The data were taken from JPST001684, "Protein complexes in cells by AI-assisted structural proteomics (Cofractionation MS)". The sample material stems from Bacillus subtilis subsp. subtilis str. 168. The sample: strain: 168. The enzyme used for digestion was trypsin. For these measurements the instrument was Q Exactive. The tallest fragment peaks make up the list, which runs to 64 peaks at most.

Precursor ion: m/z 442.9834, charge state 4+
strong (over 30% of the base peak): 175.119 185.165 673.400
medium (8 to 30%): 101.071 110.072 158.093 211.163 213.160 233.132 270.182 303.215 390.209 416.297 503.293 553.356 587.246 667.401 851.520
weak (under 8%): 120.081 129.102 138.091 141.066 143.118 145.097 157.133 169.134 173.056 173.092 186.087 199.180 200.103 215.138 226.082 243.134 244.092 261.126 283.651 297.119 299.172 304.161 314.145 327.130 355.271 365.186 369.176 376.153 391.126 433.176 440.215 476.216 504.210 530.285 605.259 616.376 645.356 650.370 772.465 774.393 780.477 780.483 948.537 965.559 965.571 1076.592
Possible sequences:
#1 M[+15.9949]IDGATAQNALNHIKR, firm, 99%
Chemical formula: C73H125N25O24S
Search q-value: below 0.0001
Neutral mass: 1767.904 Da
Order taken from the database: M1-I2, A7-Q8
Fragment matches: imm Q = 101.071, imm H = 110.072, y1-NH3 = 158.093, y1 = 175.119, a2 = 233.132, internal DGA = 244.092, b2 = 261.126, internal NAL = 299.172, y2 = 303.215, internal AQN = 314.145, b4-CH4SO = 369.176, b3 = 376.153, y3 = 416.297, b4 = 433.176, b5-CH4SO = 440.215, a5 = 476.216, b5 = 504.210, y4 = 553.356, b6-H2O = 587.246, b6 = 605.259, y5-NH3 = 650.370, y5 = 667.401, y6 = 780.483, y7 = 851.520, y8-NH3 = 948.537, y8 = 965.559, y9-NH3 = 1076.592